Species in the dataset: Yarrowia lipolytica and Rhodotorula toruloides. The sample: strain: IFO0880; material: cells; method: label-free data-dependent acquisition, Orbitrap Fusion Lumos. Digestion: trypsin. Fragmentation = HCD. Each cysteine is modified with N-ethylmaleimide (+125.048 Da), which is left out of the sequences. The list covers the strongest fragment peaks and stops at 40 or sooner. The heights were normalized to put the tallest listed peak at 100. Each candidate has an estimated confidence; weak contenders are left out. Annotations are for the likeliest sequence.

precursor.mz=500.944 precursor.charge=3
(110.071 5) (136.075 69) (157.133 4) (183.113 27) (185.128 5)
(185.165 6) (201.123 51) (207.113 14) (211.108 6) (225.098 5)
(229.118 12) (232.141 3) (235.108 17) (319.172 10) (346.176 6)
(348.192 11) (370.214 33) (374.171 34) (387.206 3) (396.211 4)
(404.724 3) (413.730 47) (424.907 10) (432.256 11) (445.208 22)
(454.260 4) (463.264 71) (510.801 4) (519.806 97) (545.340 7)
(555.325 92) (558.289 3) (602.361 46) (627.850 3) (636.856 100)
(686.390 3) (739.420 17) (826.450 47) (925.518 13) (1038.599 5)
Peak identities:
636.856 y12^2
519.806 y10^2
555.325 y11^2
463.264 y9^2
136.075 immonium Y
201.123 a2
413.730 y8^2
826.450 y8
602.361 y6
374.171 b3-H2O
370.214 y7^2
445.208 b4-H2O
739.420 y7
235.108 internal YA
207.113 internal YA-CO
925.518 y9
229.118 b2
348.192 internal YAL
432.256 y4
319.172 y3
424.907 y12^3
545.340 y5
211.108 b2-H2O
225.098 internal SH
110.071 immonium H
185.128 internal AL
1038.599 y10
454.260 y9-H2O^2
157.133 internal AL-CO
510.801 y10-H2O^2
627.850 y12-H2O^2
232.141 y2
686.390 y13^2
404.724 y8-H2O^2
558.289 b5-H2O
Assignment: EVYALVSHGLLSGR (prob. 0.99)
Chemical formula: C67H109N19O20
Calculated mass: 1499.8096 Da
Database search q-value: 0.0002
Order taken from the database: G13-R14